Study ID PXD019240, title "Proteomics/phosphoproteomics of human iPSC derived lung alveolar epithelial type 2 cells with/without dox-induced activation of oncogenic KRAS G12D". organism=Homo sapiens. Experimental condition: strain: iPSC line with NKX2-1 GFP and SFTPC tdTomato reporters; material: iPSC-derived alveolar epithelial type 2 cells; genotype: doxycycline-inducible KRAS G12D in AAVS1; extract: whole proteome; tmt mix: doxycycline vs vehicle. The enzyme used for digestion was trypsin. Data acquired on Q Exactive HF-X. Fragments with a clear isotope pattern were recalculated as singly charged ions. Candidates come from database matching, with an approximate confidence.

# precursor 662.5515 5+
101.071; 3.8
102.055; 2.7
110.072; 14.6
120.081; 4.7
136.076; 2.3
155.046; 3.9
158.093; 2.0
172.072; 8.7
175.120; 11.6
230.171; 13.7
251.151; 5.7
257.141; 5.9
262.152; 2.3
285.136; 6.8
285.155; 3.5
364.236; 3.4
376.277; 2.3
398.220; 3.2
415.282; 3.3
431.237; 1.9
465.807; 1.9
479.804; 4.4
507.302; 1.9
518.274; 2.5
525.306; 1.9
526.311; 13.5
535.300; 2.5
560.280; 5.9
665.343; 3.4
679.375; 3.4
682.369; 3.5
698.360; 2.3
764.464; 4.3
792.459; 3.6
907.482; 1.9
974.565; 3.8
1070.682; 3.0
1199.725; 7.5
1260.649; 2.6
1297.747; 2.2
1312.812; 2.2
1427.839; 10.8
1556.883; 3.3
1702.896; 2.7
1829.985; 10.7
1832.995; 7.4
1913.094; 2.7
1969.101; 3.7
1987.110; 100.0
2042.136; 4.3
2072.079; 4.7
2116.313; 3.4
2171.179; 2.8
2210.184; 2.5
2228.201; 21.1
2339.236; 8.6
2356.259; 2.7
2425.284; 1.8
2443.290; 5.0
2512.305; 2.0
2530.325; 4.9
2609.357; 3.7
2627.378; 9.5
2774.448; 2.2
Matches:
- GNLLHFPSSQGEEEK[TMT6plex]EK[TMT6plex]LEGDHTIR (near certain, 99%)
PTMs: a TMT 6/10/11-plex tag on K15 and a TMT 6/10/11-plex tag on K17 | Cleavages seen: 15 of 24 | Species: Homo sapiens | Measured neutral mass: 3307.721 Da
Identified fragments:
175.120  y1+
526.311  y4+
698.360  y6+
1297.747  y9+
1913.094  y12+
2042.136  y13+
2171.179  y14+
2228.201  y15+
2356.259  y16+
2443.290  y17+
2530.325  y18+
2627.378  y19+
2774.448  y20+
172.072  b2+
285.155  b3+
535.300  b5+
682.369  b6+
158.093  y1-NH3+
2210.184  y15-H2O+
2339.236  y16-NH3+
2425.284  y17-H2O+
2512.305  y18-H2O+
2609.357  y19-H2O+
155.046  b2-NH3+
518.274  b5-NH3+
665.343  b6-NH3+
507.302  a5+
364.236  internal-LLH
398.220  internal-LHF
101.071  immonium Q
102.055  immonium E
110.072  immonium H
120.081  immonium F
230.171  cleaved tag